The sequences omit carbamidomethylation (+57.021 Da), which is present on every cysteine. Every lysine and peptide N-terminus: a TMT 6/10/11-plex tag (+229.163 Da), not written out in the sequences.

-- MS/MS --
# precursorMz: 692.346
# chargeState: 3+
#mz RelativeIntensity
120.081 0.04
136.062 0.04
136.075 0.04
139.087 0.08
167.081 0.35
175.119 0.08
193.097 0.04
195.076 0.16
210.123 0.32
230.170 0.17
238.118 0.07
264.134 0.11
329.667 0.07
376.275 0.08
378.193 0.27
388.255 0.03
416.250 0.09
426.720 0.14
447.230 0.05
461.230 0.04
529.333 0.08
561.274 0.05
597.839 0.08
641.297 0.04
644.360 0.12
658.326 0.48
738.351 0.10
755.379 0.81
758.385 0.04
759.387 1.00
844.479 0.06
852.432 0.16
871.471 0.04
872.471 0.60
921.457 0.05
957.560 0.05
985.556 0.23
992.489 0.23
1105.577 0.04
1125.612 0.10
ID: WLDDLLAS[Phospho]PPPNSGGAR
Confidence in the match: 0.99
PTMs: phosphorylation on S8
Elemental formula: C86[13C]4H141N23[15N]O30P
Matched intensity: 77%
Backbone bonds with an ion: 12 of 16
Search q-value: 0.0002
Protein match: Tankyrase 1 binding protein 1 (Tnks1bp1, D3ZF26)
Protein positions: 679-695
Precursor neutral mass: 2074.016 Da
Order not shown by the fragments: A7-S8, S13-A16
Explained peaks:
* 175.119 = y(1)
* 230.170 = cleaved tag
* 329.667 = y(7)++
* 378.193 = y(8)++
* 388.255 = a(1)
* 416.250 = b(1)
* 426.720 = y(9)++
* 447.230 = y(5)
* 461.230 = y(10)-H3PO4++
* 529.333 = b(2)
* 561.274 = y(6)
* 641.297 = y(7)-NH3
* 644.360 = b(3)
* 658.326 = y(7)
* 738.351 = y(8)-NH3
* 755.379 = y(8)
* 759.387 = b(4)
* 844.479 = a(5)
* 852.432 = y(9)
* 872.471 = b(5)
* 921.457 = y(10)-H3PO4
* 957.560 = a(6)
* 985.556 = b(6)
* 992.489 = y(11)-H3PO4
* 1105.577 = y(12)-H3PO4
* 1125.612 = b(8)-H3PO4

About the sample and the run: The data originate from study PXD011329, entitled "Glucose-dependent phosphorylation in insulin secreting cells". Species: Rattus norvegicus. Conditions of this sample: strain: INS-1E; material: cell lysate; medium: Krebs-Ringer bicarbonate HEPES buffer; extract: TiO2 phosphopeptide-enriched; multiplexed conditions: high glucose 16.7 mM and low glucose 2.5 mM at 5, 30 and 60 min. Proteolysis was carried out with trypsin. The instrument used was LTQ Orbitrap Elite.